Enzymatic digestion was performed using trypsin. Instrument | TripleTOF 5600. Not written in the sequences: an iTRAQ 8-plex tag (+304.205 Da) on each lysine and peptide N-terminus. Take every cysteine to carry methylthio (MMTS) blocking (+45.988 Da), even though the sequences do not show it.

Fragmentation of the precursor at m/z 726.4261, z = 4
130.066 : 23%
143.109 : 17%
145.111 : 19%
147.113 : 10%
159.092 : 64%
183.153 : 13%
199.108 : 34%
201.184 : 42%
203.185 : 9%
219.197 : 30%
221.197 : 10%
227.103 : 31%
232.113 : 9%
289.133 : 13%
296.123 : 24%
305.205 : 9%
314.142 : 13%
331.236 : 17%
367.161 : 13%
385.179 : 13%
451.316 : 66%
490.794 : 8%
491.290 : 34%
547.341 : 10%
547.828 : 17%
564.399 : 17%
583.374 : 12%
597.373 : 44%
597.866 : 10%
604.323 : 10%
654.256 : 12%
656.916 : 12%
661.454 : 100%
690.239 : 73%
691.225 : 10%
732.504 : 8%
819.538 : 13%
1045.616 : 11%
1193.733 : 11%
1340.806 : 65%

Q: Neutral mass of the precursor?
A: Evaluating 4 × (m/z − 1.00728) gives 2901.675 Da.

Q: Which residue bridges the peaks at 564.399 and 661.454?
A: With a residue mass of 97.053, proline (P) matches the gap of 97.055.

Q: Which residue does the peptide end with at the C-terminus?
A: K (lysine).

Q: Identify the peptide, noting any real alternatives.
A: {"KEDLVFIFWAPESAPLK": "99%"}

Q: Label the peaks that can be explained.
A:
- 159.09: imm(W)
- 199.11: internal PE-CO
- 227.10: internal PE
- 331.24: y3(2+)
- 451.32: y1
- 491.29: b3(2+)
- 547.83: b4(2+)
- 564.40: y2
- 597.37: b5(2+)
- 661.45: y3
- 732.50: y4
- 819.54: y5
- 1045.62: y7
- 1193.73: b5
- 1340.81: b6

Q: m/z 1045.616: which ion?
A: The ion y7 gives the peak at m/z 1045.616; it corresponds to the last 7 residues (PESAPLK), charge 1+.

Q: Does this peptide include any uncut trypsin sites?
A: Uncut after K1; total 1.

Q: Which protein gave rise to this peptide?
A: Cofilin-1 (CFL1, P23528), residues 96 to 112 (other genes whose proteins hold it: 1).

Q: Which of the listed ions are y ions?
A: y1, y2, y3, y4, y5 and y7.